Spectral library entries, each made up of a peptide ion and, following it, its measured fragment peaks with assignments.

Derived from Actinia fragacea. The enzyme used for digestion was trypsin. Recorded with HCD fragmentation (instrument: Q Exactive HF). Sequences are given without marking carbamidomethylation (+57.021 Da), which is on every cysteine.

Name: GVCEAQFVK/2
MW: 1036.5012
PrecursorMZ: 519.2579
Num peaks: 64
101.0709 5 Imm-Q
102.0549 3 Imm-E
110.0712 17
116.0163 4
120.0806 12 Imm-F
129.0656 3
129.1020 100 a2+
129.1076 3
130.0861 13 y1-NH3+
133.0427 33 Imm-C(cam)
136.0752 15
147.1124 24 y1+
149.0442 4
157.0967 14 b2+
159.1121 7
167.0548 26
169.1330 4
171.0757 3
171.1485 3
173.1277 6
175.1184 10
199.0706 3
200.1022 6
201.1225 4
219.1482 4
223.0631 4
226.1179 3
239.0944 7
246.1802 6 y2+
249.1243 3
251.1490 3
258.1439 3
262.0846 9
272.1591 3
278.1134 3
288.2017 4
290.0795 13
299.0607 74
303.7888 3
317.1269 4 b3+
329.1442 5 int(EAQ)
344.9755 14
347.1699 6 int(AQF)
359.0273 11
361.1161 10 int(CEA)
393.2480 10 y3+
415.0344 10
432.2046 4 y7-H2O++
441.2098 7 y7++
489.1751 9 int(CEAQ)
502.2628 3
504.2801 5 y4-NH3+
521.3046 4 y4+
592.3426 21 y5+
615.3293 3
619.2172 3
636.2417 7
664.8647 13
703.3733 4 y6-H2O+
706.3813 3
715.3879 16
721.3867 13 y6+
793.3935 3
881.4158 27 y7+
Chance of being right: 0.99

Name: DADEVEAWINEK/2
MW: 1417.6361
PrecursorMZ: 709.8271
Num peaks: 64
101.0715 5
102.0557 6 Imm-E
120.0813 8
129.1025 8 y1-H2O+
130.0866 5 y1-NH3+
136.0761 19
141.0661 5
147.1131 12 y1+
157.1339 8
159.0768 64 a2+
159.0919 11 Imm-W
175.1196 7
187.0718 71 b2+
201.1236 6 int(EV-CO)
210.2191 5
211.1080 4 int(EV-H2O)
217.0824 14 int(DE-CO)
226.1190 5
229.1190 9 int(EV)
230.1135 6
244.0935 8 int(NE)
245.0773 81 int(DE)
258.1238 7 int(AW)
258.1451 9 y2-H2O+
276.1557 12 y2+
284.0881 9 b3-H2O+
298.1401 6
300.1547 5 int(VEA)
302.0987 75 b3+
316.1148 10 int(ADE)
323.1717 6
326.1347 6 int(DEV-H2O)
344.1087 5
344.1456 18 int(DEV)
356.1451 5
357.1768 5 int(INE)
373.1719 16 y3-NH3+
387.1667 17 int(EAW)
390.1987 70 y3+
403.1469 13 a4+
413.1304 11 b4-H2O+
414.2130 4 int(WIN)
431.1414 53 b4+
436.2551 7
484.2050 6
502.2161 6 a5+
503.2828 52 y4+
530.2091 8 b5+
543.2557 5 int(WINE)
544.2252 4
583.3229 5
621.3110 15
689.3621 48 y5+
730.2916 7 b7+
760.3989 53 y6+
781.3411 15
869.4147 5
871.4294 16 y7-H2O+
889.4414 100 y7+
944.4053 6
945.4030 6
988.5095 49 y8+
1117.5502 13 y9+
1232.5797 16 y10+
Chance of being right: 0.99

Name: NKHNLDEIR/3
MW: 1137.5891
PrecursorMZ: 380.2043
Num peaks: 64
102.0552 11 Imm-E
110.0714 42 Imm-H
129.1021 35
130.0858 4
147.1125 8
158.0922 13 y1-NH3+
159.0906 5
159.1124 5
173.1283 4
175.1186 50 y1+
190.6053 6 b3++
200.1387 7
209.0913 6
210.3387 9
225.1344 5 b2-H2O+
226.1181 7 b2-NH3+
231.1235 33
233.6294 5
239.1138 6 b4-NH3++
243.1448 7 b2+
245.0759 8 int(DE)
247.1184 5
247.6268 14 b4++
252.1084 13 int(HN)
252.1394 5
262.1502 5
271.1761 10 y2-NH3+
273.1440 9
276.1450 10
281.6577 15
288.2021 84 y2+
290.1709 22
345.1653 8
346.1492 4
353.1675 6 b6-NH3++
361.6786 4 b6++
362.1925 17 b3-H2O+
363.1754 12 b3-NH3+
368.8508 4
374.5268 10 precursor-NH3+++
390.1872 7
399.2081 4
399.2339 20 y3-H2O+
417.2446 77 y3+
448.7312 17 y7++
453.7239 7
457.7220 5
460.1923 7
477.2193 13 b4-NH3+
494.2452 15 b4+
503.2651 6
508.7652 20
512.7786 14 y8++
514.2589 7 y4-H2O+
515.2454 4 y4-NH3+
532.2711 100 y4+
542.2560 9
600.2872 5
645.3560 20 y5+
655.3408 10
739.3605 6
742.3723 9 y6-NH3+
759.3973 32 y6+
896.4511 5 y7+
Chance of being right: 0.99